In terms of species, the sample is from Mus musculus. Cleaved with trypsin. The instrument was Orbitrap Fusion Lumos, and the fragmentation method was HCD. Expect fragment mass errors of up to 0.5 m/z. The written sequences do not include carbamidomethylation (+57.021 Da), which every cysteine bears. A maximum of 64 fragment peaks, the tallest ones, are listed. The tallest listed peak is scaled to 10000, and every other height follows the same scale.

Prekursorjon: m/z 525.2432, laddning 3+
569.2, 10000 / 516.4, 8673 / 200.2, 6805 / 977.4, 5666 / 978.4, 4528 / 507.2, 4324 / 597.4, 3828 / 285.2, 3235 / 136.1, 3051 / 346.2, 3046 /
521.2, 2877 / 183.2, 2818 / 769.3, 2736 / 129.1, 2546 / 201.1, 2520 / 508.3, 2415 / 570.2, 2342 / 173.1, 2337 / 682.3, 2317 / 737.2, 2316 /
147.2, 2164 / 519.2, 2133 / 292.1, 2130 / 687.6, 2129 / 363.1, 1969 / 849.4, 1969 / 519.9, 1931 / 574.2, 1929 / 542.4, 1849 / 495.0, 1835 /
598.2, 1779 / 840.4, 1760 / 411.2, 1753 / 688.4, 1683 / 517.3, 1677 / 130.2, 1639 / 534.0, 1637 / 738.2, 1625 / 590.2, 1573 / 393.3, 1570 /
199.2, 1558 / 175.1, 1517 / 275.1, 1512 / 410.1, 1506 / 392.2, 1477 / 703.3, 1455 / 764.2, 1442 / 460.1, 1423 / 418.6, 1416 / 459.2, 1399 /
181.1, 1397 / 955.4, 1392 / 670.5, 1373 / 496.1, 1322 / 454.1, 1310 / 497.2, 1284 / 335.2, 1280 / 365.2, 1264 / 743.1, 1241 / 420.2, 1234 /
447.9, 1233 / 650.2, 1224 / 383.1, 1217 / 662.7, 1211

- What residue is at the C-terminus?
  Arginine [R].

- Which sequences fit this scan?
  AQYQQDASLPHCR - confident, 99%

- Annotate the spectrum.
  {"136.1": "imm Y", "175.1": "y1", "200.2": "b2", "285.2": "y4++", "335.2": "y2 or a3", "363.1": "b3", "519.2": "precursor-H2O+++", "542.4": "y9++", "569.2": "y4", "570.2": "y4 iso1", "597.4": "y10-H2O++", "682.3": "y5", "769.3": "y6", "840.4": "y7", "955.4": "y8"}